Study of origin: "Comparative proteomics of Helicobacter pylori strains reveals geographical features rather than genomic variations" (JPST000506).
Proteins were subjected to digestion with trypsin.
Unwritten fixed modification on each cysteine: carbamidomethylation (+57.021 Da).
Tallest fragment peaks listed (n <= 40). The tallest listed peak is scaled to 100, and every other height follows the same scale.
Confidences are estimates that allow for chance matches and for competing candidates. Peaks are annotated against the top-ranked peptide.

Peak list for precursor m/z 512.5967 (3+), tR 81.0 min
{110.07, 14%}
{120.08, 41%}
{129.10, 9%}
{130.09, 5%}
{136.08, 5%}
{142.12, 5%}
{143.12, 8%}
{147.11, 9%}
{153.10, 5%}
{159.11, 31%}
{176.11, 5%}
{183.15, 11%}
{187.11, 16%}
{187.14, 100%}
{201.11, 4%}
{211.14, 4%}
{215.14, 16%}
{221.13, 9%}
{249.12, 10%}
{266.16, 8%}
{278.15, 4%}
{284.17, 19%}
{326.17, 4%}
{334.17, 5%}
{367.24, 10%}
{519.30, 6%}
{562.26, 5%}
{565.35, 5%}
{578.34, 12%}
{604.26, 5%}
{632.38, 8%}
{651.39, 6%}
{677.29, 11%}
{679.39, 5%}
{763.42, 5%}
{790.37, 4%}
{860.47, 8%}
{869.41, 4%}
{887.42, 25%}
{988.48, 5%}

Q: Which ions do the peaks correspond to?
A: [(147.11, "y1"), (284.17, "y2"), (562.26, "y4"), (677.29, "y5"), (790.37, "y6"), (887.42, "y7"), (988.48, "y8"), (215.14, "b2"), (129.10, "y1-H2O"), (130.09, "y1-NH3"), (266.16, "y2-H2O"), (869.41, "y7-H2O"), (187.14, "a2"), (159.11, "int SV-CO"), (183.15, "int PI-CO"), (187.11, "int SV"), (211.14, "int PI"), (221.13, "int FT-CO"), (249.12, "int FT"), (326.17, "int PID"), (334.17, "int SVF"), (604.26, "int PIDYD"), (110.07, "Imm-H"), (120.08, "Imm-F"), (136.08, "Imm-Y")]

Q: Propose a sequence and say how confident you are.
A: TLSVFTPIDYDHK
Estimated confidence: 0.99